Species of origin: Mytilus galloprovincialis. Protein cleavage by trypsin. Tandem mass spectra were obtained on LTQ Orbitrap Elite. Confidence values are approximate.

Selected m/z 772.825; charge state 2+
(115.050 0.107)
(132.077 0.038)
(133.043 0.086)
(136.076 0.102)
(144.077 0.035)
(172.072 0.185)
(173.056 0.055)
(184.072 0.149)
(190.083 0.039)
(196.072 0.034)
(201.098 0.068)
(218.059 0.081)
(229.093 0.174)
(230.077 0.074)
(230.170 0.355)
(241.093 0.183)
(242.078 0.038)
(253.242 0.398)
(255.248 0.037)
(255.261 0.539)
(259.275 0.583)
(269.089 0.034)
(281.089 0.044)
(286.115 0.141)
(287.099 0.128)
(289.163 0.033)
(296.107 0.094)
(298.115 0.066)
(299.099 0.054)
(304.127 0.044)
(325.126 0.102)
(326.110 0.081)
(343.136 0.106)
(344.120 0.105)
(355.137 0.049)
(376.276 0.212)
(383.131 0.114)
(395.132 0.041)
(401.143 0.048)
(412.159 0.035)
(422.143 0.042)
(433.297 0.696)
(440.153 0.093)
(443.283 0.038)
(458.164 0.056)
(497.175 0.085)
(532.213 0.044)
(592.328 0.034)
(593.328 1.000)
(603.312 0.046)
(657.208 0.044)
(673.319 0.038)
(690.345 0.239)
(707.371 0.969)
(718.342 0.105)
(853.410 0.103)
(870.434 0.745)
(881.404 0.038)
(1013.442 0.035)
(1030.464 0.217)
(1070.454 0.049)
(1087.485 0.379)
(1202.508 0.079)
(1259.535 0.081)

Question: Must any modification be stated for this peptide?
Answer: Yes, this peptide carries carbamidomethylation on C9, carbamidomethylation on C12 and a TMT 6/10/11-plex tag on K14.

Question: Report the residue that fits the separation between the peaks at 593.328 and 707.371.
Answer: The two peaks differ by 114.043; this matches asparagine (N), residue mass 114.043.

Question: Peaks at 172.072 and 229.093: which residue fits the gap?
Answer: Gap 57.021: glycine (G), residue mass 57.021.

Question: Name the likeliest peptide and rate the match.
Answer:
* GGGGGGDGC[Carbamidomethyl]YNC[Carbamidomethyl]GK[TMT6plex], probability 0.99

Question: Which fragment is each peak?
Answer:
| m/z | ion |
|---|---|
| 115.050 | b2+ |
| 133.043 | imm. C(cam) |
| 136.076 | imm. Y |
| 144.077 | a3+ |
| 172.072 | b3+ |
| 173.056 | internal GD |
| 201.098 | a4+ |
| 218.059 | internal GC[Carbamidomethyl] |
| 229.093 | b4+ |
| 230.077 | internal GGD |
| 230.170 | tag ion |
| 286.115 | b5+ |
| 287.099 | internal GGGD |
| 325.126 | b6-H2O+ |
| 343.136 | b6+ |
| 376.276 | y1+ |
| 433.297 | y2+ |
| 440.153 | b7-H2O+ |
| 458.164 | b7+ |
| 497.175 | b8-H2O+ |
| 593.328 | y3+ |
| 657.208 | b9-H2O+ |
| 690.345 | y4-NH3+ |
| 707.371 | y4+ |
| 853.410 | y5-NH3+ |
| 870.434 | y5+ |
| 1013.442 | y6-NH3+ |
| 1030.464 | y6+ |
| 1070.454 | y7-NH3+ |
| 1087.485 | y7+ |
| 1202.508 | y8+ |
| 1259.535 | y9+ |

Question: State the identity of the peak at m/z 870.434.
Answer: m/z 870.434 represents y5+, namely the last 5 residues (YNCGK), charge 1+.

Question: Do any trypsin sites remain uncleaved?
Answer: No missed sites.

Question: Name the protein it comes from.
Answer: Cellular nucleic acid-binding protein (MGAL_10B003447, A0A8B6EM47), residues 113 to 126.

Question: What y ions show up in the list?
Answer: y1, y2, y3, y4, y5, y6, y7, y8 and y9.